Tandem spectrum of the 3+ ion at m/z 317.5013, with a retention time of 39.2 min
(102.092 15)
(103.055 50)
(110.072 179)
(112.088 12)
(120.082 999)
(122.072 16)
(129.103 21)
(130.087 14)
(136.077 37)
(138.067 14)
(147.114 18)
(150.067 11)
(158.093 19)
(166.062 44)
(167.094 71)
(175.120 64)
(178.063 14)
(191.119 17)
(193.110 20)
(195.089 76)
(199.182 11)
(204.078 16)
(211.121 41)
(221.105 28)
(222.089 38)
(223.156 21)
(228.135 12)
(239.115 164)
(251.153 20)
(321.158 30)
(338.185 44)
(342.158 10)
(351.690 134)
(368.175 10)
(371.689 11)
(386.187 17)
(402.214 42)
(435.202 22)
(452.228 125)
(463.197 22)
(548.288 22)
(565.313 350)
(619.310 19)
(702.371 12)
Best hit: FTHLNYR
Estimated confidence: confident, 99%
Mods: none
Monoisotopic mass: 949.4770 Da
Explained intensity: 82%
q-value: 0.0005
Peak assignments: 110.072: imm(H), 112.088: imm(R-NH3), 120.082: imm(F), 136.077: imm(Y), 158.093: y(1)-NH3, 175.120: y(1), 211.121: TH-CO internal, 221.105: TH-H2O internal, 223.156: HL-CO internal, 228.135: LN internal, 239.115: TH internal, 251.153: HL internal, 321.158: y(2)-NH3, 338.185: y(2), 351.690: y(5)^2, 368.175: b(3)-H2O, 386.187: b(3), 402.214: y(6)^2, 435.202: y(3)-NH3, 452.228: y(3), 548.288: y(4)-NH3, 565.313: y(4), 702.371: y(5)

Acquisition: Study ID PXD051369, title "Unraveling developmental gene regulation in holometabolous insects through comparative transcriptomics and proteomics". The sample was prepared from Bombyx mori. Conditions of this sample: material: whole animal; time: egg, freshly laid (white); stage: egg. enzyme=trypsin. How were the spectra acquired? On Orbitrap Exploris 480, using HCD.